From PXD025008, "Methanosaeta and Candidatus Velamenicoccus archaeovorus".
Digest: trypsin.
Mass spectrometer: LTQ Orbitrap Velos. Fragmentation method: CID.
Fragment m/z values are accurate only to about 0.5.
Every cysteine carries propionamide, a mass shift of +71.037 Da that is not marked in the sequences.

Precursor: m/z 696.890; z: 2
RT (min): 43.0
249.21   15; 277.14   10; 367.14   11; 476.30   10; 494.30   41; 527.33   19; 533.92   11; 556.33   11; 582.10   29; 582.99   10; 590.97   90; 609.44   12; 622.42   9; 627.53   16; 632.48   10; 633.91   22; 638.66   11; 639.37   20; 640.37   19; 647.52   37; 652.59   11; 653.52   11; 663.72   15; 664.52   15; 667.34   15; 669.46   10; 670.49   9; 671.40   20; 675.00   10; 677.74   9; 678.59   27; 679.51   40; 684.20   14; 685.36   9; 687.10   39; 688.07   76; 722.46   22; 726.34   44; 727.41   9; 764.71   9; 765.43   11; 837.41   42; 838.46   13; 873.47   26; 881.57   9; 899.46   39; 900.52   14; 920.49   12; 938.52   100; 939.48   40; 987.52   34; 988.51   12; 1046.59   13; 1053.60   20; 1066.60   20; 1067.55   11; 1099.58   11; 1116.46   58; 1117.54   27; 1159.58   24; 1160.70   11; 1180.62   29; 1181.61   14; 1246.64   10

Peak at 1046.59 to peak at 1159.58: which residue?
They sit 112.99 apart, and that matches leucine or isoleucine (L/I) (residue mass 113.08).

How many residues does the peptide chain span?
It contains 12 residues.

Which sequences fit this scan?
VLNKTDLDFISK - secure, 99%

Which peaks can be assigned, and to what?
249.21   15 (?); 277.14   10 (?); 367.14   11 (?); 476.30   10 (y4-H2O); 494.30   41 (y4); 527.33   19 (?); 533.92   11 (y9^2); 556.33   11 (b5); 582.10   29 (?); 582.99   10 (?); 590.97   90 (y10^2); 609.44   12 (y5); 622.42   9 (?); 627.53   16 (?); 632.48   10 (?); 633.91   22 (?); 638.66   11 (?); 639.37   20 (?); 640.37   19 (?); 647.52   37 (y11^2); 652.59   11 (?); 653.52   11 (?); 663.72   15 (?); 664.52   15 (?); 667.34   15 (?); 669.46   10 (?); 670.49   9 (?); 671.40   20 (b6); 675.00   10 (?); 677.74   9 (?); 678.59   27 (?); 679.51   40 (?); 684.20   14 (?); 685.36   9 (?); 687.10   39 (?); 688.07   76 (prec-H2O^2); 722.46   22 (y6); 726.34   44 (?); 727.41   9 (?); 764.71   9 (?); 765.43   11 (?); 837.41   42 (y7); 838.46   13 (y7+i); 873.47   26 (?); 881.57   9 (?); 899.46   39 (b8); 900.52   14 (b8+i); 920.49   12 (y8-H2O); 938.52   100 (y8); 939.48   40 (y8+i); 987.52   34 (?); 988.51   12 (?); 1046.59   13 (b9); 1053.60   20 (?); 1066.60   20 (y9); 1067.55   11 (y9+i); 1099.58   11 (?); 1116.46   58 (?); 1117.54   27 (?); 1159.58   24 (b10); 1160.70   11 (b10+i); 1180.62   29 (y10); 1181.61   14 (y10+i); 1246.64   10 (b11)

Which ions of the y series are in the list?
y4, y5, y6, y7, y8, y9, y10 and y11.